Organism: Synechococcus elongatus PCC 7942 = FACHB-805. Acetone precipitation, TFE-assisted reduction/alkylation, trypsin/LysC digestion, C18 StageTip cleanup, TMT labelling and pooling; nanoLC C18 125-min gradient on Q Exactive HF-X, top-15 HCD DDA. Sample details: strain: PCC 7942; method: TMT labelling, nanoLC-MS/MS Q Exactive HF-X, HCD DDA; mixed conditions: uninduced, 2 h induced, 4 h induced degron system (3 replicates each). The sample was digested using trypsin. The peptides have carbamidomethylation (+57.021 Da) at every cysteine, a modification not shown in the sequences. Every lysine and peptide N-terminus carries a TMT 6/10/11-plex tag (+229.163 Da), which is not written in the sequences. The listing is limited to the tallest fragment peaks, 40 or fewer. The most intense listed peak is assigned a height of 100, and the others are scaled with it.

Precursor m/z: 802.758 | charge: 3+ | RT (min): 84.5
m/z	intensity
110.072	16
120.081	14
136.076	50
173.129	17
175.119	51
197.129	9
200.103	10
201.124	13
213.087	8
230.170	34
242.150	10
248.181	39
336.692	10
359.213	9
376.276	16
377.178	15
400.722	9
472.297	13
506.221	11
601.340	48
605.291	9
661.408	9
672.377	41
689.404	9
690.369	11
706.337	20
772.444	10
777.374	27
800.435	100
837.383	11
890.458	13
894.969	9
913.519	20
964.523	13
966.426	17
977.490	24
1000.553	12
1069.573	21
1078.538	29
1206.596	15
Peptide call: ELEAQISSLQTSLATVESDR
Match probability: 99%
Close rivals: none
Mods: only the fixed ones
Elemental formula: C98[13C]4H173N26[15N]O39
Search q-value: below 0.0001
Observed mass: 2405.252 Da
Fragment assignments: 173.129 internal IS-CO, 175.119 y1+, 200.103 internal AQ, 201.124 internal IS, 230.170 cleaved tag, 242.150 internal QI, 359.213 b1+, 377.178 y3+, 472.297 b2+, 506.221 y4+, 601.340 b3+, 605.291 y5+, 672.377 b4+, 706.337 y6+, 772.444 a5+, 777.374 y7+, 800.435 b5+, 890.458 y8+, 913.519 b6+, 977.490 y9+, 1000.553 b7+, 1069.573 b8-H2O+, 1078.538 y10+, 1206.596 y11+